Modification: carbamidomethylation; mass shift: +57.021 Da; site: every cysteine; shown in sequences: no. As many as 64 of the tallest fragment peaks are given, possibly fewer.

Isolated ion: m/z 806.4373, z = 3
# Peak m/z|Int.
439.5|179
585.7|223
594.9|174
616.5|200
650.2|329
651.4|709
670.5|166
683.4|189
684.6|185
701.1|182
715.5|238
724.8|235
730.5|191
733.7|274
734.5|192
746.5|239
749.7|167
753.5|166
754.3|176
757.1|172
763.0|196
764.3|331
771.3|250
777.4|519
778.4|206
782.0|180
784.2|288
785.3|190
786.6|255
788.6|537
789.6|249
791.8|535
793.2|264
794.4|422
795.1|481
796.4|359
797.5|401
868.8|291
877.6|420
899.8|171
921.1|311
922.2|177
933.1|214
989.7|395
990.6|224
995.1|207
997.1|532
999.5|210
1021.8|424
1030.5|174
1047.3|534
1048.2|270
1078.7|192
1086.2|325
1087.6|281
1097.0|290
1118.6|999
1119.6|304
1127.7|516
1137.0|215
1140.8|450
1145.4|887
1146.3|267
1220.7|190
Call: none found

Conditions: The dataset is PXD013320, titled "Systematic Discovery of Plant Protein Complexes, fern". The biological material was derived from Ceratopteris richardii. Recorded for this sample: run type: fraction series; material: frond extract; extract: native extract, size exclusion chromatography. Digestion of the proteins employed trypsin. Instrument used: Orbitrap Fusion. MS2 resolution: low (0.5 m/z tolerance).